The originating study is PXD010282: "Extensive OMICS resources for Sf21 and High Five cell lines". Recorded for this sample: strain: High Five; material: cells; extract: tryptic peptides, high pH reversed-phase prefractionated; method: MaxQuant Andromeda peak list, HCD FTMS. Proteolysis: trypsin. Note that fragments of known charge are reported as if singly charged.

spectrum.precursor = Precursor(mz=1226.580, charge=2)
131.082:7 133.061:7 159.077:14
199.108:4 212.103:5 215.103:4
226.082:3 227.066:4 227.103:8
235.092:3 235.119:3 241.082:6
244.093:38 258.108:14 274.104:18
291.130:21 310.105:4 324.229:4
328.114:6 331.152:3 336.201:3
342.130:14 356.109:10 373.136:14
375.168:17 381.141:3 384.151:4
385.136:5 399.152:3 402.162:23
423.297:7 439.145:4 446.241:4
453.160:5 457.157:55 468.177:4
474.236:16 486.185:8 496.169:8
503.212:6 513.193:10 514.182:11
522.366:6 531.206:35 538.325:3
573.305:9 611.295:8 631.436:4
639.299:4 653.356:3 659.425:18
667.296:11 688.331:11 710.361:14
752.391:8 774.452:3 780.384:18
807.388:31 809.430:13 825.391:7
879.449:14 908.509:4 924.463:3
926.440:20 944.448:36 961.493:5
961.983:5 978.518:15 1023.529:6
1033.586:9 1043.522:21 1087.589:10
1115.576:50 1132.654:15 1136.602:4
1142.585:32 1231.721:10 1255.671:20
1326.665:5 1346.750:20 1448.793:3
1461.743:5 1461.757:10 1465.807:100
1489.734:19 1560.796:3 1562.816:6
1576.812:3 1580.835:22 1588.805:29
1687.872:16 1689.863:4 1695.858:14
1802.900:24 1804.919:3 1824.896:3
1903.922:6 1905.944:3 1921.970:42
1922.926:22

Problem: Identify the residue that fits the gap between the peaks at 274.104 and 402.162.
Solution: For a gap of 128.058, the match is glutamine (Q), with residue mass 128.059.

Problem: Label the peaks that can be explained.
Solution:
  235.092 y2+ +DT
  807.388 y7+
  944.448 y8+ +H
  1043.522 y9+ +V
  1142.585 y10+ +V
  1255.671 y11+ +L
  1465.807 y13+ +PL
  1580.835 y14+ +D
  1695.858 y15+ +D
  1824.896 y16+ +E
  1921.970 y17+ +P
  159.077 b2+ +SA
  274.104 b3+ +D
  402.162 b4+ +Q
  531.206 b5+ +E
  926.440 y8-H2O+
  1448.793 y13-NH3+
  1562.816 y14-H2O+
  384.151 b4-H2O+
  385.136 b4-NH3+
  513.193 b5-H2O+
  514.182 b5-NH3+
  131.082 a2+
  503.212 a5+
  324.229 int PLL
  328.114 int DDP
  336.201 int VVH
  342.130 int PED
  373.136 int DQE
  375.168 int PNY
  423.297 int PLLV
  457.157 int PEDD
  474.236 int PNYV
  522.366 int PLLVV
  573.305 int PNYVV
  659.425 int PLLVVH
  667.296 int PEDDPL
  688.331 int PNYVVD

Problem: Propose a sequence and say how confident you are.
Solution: SADQEPEDDPLLVVHPNYVVDT
Confidence in the match: firm, 99%
Other candidates: none in contention

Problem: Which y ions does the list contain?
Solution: y2, y7, y8, y9, y10, y11, y13, y14, y15, y16 and y17.

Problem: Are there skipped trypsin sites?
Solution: No.

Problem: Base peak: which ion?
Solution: For m/z 1465.807, the assignment is y13+: the last 13 residues (PLLVVHPNYVVDT), charge 1+.

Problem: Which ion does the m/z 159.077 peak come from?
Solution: m/z 159.077: b2+, the first 2 residues (SA), charge 1+.